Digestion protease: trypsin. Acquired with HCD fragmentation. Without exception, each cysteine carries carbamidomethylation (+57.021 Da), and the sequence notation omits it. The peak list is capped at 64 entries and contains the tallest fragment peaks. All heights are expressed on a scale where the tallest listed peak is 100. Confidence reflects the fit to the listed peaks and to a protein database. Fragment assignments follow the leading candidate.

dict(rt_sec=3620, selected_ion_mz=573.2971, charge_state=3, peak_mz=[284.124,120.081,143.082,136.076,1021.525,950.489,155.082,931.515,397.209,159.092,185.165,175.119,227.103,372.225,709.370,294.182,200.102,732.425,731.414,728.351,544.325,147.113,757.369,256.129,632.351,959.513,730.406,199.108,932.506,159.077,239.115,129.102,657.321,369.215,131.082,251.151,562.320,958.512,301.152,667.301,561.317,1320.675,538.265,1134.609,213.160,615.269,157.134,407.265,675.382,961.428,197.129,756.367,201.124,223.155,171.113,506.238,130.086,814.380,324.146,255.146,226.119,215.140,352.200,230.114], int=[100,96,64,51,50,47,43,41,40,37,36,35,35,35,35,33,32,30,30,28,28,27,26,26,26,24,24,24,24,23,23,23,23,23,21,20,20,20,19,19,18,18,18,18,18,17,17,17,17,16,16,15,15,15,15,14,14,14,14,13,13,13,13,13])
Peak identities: 284.124 is internal PGE, 120.081 is F immonium, 143.082 is b2, 136.076 is Y immonium, 1021.525 is y8, 950.489 is y7, 397.209 is internal PGEI, 159.092 is W immonium, 709.370 is y12^2+, 294.182 is y2, 200.102 is b3, 544.325 is y4, 147.113 is y1, 256.129 is internal GTP, 730.406 is y5, 129.102 is y1-H2O, 301.152 is b4, 1320.675 is y11, 1134.609 is y9, 407.265 is y3, 130.086 is y1-NH3, 230.114 is internal AGT
Possible peptides: {"AAGTPGEIAGYWHIFK": 0.99}
Modified residues: none; Chemical formula: C82H116N20O21; Monoisotopic mass: 1716.8624 Da; Intensity explained: 47%; Residues the ladder does not order: G6-E7, G10-Y11